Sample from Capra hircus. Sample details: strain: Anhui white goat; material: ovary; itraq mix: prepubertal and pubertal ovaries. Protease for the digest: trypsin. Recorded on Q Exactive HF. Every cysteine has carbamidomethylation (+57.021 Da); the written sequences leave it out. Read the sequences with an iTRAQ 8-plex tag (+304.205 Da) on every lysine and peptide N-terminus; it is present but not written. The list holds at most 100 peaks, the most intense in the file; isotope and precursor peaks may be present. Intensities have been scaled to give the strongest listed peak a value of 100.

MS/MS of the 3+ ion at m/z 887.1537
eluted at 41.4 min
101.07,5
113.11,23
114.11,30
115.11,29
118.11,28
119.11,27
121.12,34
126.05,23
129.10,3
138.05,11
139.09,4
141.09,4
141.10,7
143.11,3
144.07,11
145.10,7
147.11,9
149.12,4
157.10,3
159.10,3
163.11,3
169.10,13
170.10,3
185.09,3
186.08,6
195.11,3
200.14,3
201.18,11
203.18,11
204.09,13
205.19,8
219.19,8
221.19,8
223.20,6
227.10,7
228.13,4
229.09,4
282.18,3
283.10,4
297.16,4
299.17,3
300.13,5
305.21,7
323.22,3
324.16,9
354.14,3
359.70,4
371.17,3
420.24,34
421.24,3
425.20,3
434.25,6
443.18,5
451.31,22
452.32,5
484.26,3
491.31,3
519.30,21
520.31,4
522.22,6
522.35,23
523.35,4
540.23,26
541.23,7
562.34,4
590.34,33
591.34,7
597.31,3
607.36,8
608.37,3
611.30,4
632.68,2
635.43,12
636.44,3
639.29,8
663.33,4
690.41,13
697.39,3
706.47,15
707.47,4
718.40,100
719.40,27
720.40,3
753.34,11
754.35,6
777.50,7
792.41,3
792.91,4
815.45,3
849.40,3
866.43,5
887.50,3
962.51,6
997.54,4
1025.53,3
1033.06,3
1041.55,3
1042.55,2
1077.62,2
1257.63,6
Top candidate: DVAQPPETDVNLANNAALAK
Match confidence: confident, 99%
Molecular formula: C101[13C]14H191N31[15N]2O38 | Theoretical neutral mass: 2658.4438 Da | Explained intensity: 66% | Backbone bonds with an ion: 11 of 19 | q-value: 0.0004
Labelled peaks: 451.31 y1 +K, 522.35 y2 +A, 635.43 y3 +L, 706.47 y4 +A, 777.50 y5 +A, 420.24 b1 +D, 519.30 b2 +V, 590.34 b3 +A, 718.40 b4 +Q, 815.45 b5 +P, 1257.63 b9, 962.51 y16-H2O²⁺, 491.31 a2, 562.34 a3, 690.41 a4, 195.11 PP internal, 200.14 NL-CO internal, 228.13 NL internal, 299.17 VAQ internal, 300.13 ANN internal, 324.16 PPE internal, 425.20 PPET internal, 540.23 PPETD internal, 639.29 PPETDV internal, 101.07 immonium Q, 305.21 cleaved tag, 113.11 reporter ion, 114.11 reporter ion, 115.11 reporter ion, 118.11 reporter ion, 119.11 reporter ion, 121.12 reporter ion, 421.24 b1 13C, 452.32 y1 13C, 520.31 b2 13C, 523.35 y2 13C, 541.23 PPETD internal 13C, 591.34 b3 13C, 636.44 y3 13C, 707.47 y4 13C, 719.40 b4 13C